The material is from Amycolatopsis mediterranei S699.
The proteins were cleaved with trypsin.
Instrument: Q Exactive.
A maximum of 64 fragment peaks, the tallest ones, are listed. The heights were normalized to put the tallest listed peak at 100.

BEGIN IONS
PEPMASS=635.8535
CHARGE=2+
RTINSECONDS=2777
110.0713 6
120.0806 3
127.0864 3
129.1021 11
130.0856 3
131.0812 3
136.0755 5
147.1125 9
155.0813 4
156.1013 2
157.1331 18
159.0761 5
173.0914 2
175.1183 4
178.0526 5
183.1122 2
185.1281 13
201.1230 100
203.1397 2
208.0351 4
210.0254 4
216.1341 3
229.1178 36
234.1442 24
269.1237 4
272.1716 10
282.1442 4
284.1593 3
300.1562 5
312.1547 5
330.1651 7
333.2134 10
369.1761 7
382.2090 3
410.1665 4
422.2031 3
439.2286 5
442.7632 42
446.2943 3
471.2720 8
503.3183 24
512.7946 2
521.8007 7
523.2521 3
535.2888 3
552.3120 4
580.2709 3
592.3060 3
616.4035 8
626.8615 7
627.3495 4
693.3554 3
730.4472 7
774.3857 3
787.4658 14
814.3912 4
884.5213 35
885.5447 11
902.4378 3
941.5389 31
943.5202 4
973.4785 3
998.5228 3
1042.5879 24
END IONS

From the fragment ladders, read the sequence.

In neutral form, the 2+ precursor at m/z 635.8535 has a mass of 1269.692 Da.

Take water plus a proton (19.018) as the start and read the y series from the C-terminus:
y1 147.1125: +128.0947 = K
y2 234.1442: +87.0317 = S
y3 333.2134: +99.0692 = V
y4 446.2943: +113.0809 = L/I
y5 503.3183: +57.0240 = G
y6 616.4035: +113.0852 = L/I
y7 730.4472: +114.0437 = N
y8 787.4658: +57.0186 = G
y9 884.5213: +97.0555 = P
y10 941.5389: +57.0176 = G
y11 1042.5879: +101.0490 = T
Step from the final y ion to the whole peptide (MH+): 228.11 = maybe D + L/I, or E + V, or M + P; order not shown

b ladder (N-terminus first), start = proton (1.007):
b2 229.1178: +228.1105 = maybe D + L/I, or E + V, or M + P; order not shown
b3 330.1651: +101.0473 = T

Combined: <228.1105>TGPGNLGLVSK. These steps give only the mass of each gap. L = Leu or Ile.

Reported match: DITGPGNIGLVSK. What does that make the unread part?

228.1105 Da is DI, whose residues add up to 228.111.
Total: 1269.693 Da calculated, 1269.692 Da from the precursor.

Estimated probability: 99%
Labelled peaks:
  127.09 int(GP-CO)
  129.10 y1-H2O
  130.09 y1-NH3
  131.08 int(TG-CO)
  147.11 y1
  155.08 int(GP)
  159.08 int(TG)
  201.12 a2
  216.13 y2-H2O
  229.12 b2
  234.14 y2
  269.12 int(PGN)
  312.15 b3-H2O
  330.17 b3
  333.21 y3
  369.18 b4-H2O
  382.21 int(PGNI)
  439.23 int(PGNIG)
  442.76 y9^2
  446.29 y4
  471.27 y10^2
  503.32 y5
  512.79 y11-H2O^2
  521.80 y11^2
  523.25 b6-H2O
  552.31 int(PGNIGL)
  616.40 y6
  730.45 y7
  787.47 y8
  884.52 y9
  941.54 y10
  1042.59 y11